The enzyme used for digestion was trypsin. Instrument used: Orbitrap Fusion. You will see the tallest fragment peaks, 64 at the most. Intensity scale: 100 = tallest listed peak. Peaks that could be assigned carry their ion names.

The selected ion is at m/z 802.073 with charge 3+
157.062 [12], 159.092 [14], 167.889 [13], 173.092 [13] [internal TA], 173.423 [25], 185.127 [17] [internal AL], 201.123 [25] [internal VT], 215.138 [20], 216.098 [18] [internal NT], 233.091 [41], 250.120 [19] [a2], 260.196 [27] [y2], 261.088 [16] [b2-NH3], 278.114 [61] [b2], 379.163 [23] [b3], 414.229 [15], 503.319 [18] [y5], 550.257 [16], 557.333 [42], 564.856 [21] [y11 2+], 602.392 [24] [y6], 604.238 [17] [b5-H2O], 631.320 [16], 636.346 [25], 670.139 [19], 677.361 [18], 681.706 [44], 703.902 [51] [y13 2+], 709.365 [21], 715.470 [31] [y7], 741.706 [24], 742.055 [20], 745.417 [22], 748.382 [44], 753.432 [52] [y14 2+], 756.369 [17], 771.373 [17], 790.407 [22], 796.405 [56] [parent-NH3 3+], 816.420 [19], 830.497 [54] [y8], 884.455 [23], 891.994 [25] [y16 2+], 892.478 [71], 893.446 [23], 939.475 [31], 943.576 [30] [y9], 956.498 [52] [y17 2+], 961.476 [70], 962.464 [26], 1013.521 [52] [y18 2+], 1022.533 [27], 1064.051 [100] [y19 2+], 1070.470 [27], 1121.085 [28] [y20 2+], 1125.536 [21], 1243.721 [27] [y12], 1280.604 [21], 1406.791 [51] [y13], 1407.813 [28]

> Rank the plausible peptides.
YNTNENYVYDGKLDLVTAALK
Confidence: 99%
Lower-ranked matches: n/a